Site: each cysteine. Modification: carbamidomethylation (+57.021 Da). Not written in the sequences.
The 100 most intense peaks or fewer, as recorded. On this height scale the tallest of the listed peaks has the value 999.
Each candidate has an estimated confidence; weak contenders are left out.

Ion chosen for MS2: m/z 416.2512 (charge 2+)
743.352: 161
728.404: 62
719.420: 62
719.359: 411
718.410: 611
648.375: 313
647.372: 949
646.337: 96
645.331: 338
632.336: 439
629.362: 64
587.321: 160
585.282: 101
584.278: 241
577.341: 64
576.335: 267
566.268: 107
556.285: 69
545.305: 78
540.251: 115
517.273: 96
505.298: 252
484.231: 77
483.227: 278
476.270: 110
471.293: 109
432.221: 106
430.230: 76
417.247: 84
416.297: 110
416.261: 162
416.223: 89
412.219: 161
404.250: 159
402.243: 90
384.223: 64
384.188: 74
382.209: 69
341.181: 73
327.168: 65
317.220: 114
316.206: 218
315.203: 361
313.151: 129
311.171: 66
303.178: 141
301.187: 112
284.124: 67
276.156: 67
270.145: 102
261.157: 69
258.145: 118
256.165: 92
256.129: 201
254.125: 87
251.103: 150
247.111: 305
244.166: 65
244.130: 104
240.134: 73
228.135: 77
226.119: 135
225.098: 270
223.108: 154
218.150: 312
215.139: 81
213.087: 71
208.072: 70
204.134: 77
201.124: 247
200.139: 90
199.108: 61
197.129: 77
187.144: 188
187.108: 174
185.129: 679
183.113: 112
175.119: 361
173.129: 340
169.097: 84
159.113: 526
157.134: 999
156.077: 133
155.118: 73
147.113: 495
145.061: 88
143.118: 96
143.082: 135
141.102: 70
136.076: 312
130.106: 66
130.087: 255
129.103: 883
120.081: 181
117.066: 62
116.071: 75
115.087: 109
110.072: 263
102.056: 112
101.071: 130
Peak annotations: 147.11: y1 +K; 218.15: y2 +A; 317.22: y3 +V; 404.25: y4 +S; 505.30: y5 +T; 576.34: y6 +A; 647.37: y7 +A; 718.41: y8 +A; 185.13: b2 +LA; 256.17: b3 +A; 129.10: y1-H2O; 130.09: y1-NH3; 200.14: y2-H2O; 201.12: y2-NH3; 629.36: y7-H2O; 157.13: a2; 226.12: AAT-H2O internal; 240.13: SVA-H2O internal; 244.13: AAT internal; 258.15: SVA internal; 130.11: y1-H2O M+1; 577.34: y6 M+1; 648.38: y7 M+1; 719.42: y8 M+1
Best hit: LAAATSVAK, 99%
Chemical formula: C36H66N10O12
Calculated monoisotopic mass: 830.4862 Da
Bonds covered: 8 of 8
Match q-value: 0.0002
Source protein: Talin-2-like (LOC116304195, A0A6P8IU60)
Location: 1513-1521
Observed mass: 830.488 Da
Peptide ends: one end was not made by the enzyme
Order taken from the database: none

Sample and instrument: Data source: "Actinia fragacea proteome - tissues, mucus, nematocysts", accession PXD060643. Organism of origin: Actinia fragacea. The sample: extract: SDT buffer protein extract, trypsin digest. Digestion: trypsin. The measurements used Q Exactive HF as the mass spectrometer and HCD for fragmentation.